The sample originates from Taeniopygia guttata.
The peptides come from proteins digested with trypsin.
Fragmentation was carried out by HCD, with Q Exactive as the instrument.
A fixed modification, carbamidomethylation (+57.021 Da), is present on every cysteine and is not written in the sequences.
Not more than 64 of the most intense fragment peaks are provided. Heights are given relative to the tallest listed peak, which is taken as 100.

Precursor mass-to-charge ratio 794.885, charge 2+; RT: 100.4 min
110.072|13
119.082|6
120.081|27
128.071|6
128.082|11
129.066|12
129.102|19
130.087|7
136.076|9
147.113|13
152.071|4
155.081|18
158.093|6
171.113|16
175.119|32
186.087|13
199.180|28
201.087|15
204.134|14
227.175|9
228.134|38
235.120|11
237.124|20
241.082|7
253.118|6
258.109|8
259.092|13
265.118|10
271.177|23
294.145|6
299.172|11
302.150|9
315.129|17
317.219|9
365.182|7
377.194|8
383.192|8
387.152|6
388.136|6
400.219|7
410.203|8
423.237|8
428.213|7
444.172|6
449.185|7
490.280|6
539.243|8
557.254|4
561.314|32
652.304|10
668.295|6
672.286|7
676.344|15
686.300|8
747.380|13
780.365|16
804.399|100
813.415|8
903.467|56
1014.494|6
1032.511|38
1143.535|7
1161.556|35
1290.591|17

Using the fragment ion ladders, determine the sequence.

The precursor is at m/z 794.885, its charge is 2+, and its neutral mass is 1587.755 Da.

y series, reading in from the C-terminus, initial value water plus a proton (19.018):
y1 175.119: +156.101 = R
y 377.194: +202.075 = a gap that could be A + M, or D + S
y 490.280: +113.086 = L/I
y 561.314: +71.034 = A
y 676.344: +115.030 = D
y 747.380: +71.036 = A
y 804.399: +57.019 = G
y 903.467: +99.068 = V
y 1032.511: +129.044 = E
y 1161.556: +129.045 = E
y 1290.591: +129.035 = E
MH+ minus the last y ion: 298.17 = residues left unassigned

b ladder (N-terminus first), start = proton (1.007):
b2 171.113: +170.106 = a gap that could be A + V, or G + L/I
b3 228.134: +57.021 = G
b4 299.172: +71.038 = A
b5 428.213: +129.041 = E
b6 557.254: +129.041 = E
b7 686.300: +129.046 = E

So far the sequence reads <gap 170.106>GAEEEVGADAL<gap 202.075>R, with masses in place of the unread parts. Read L as L or I.

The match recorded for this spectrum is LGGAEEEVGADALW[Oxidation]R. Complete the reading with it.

170.106: LG, 170.106 by calculation
202.075: W[Oxidation], 202.074 by calculation
The peptide's calculated mass is 1587.753 Da.

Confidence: 90%
Peak identities: {"y1": 175.119, "y2": 377.194, "y3": 490.280, "y4": 561.314, "y5": 676.344, "y6": 747.380, "y7": 804.399, "y8": 903.467, "y9": 1032.511, "y10": 1161.556, "y11": 1290.591, "b2": 171.113, "b3": 228.134, "b4": 299.172, "b5": 428.213, "b6": 557.254, "b7": 686.300, "y1-NH3": 158.093, "y9-H2O": 1014.494, "y10-H2O": 1143.535, "b5-H2O": 410.203, "b6-H2O": 539.243, "b7-H2O": 668.295, "a4": 271.177, "a5": 400.219, "int GA": 129.066, "int GGA": 186.087, "int AE": 201.087, "int EE-H2O": 241.082, "int GAE": 258.109, "int EE": 259.092, "int GGAE": 315.129, "int GAEE": 387.152, "int EEE": 388.136}